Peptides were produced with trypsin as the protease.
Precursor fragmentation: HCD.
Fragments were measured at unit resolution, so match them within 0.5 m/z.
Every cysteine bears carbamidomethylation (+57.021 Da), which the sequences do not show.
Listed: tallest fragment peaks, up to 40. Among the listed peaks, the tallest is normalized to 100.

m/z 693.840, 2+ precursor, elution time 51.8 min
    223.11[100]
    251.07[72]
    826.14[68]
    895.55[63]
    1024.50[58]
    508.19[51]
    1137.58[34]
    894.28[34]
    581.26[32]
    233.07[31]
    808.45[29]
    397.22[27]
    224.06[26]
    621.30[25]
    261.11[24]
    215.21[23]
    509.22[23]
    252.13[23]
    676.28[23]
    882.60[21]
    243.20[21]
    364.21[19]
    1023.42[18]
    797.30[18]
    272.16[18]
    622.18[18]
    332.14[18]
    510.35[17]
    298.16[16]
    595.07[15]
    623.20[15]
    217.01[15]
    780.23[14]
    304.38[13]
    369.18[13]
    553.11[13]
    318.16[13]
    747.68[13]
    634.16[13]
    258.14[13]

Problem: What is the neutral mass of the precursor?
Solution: From (m/z − 1.00728) × 2 we get 1385.665 Da.

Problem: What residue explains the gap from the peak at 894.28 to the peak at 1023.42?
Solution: The gap equals 129.14 and corresponds to glutamate (E), which has a residue mass of 129.04.

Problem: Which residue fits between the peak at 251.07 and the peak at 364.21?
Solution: Gap: 113.14 | Match: leucine or isoleucine (L/I) | Residue mass: 113.08

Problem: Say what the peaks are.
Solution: y4 = 508.19 | y5 +I = 621.30 | y7 +SW = 894.28 | y8 +E = 1023.42 | b2 +SY = 251.07 | b3 +L = 364.21 | b2-H2O = 233.07 | a2 = 223.11 | y4 M+1 = 509.22

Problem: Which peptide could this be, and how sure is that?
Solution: SYLESWIGFER
Conf.: high, 99%

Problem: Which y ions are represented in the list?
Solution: y4, y5, y7 and y8.

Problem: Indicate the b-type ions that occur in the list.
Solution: b2 and b3.

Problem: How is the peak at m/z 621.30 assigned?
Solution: The m/z 621.30 peak is y5, meaning the last 5 residues (IGFER), charge 1+.

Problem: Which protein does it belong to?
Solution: Polyketide synthase PksM (pksM, P40872), residues 3065 to 3075.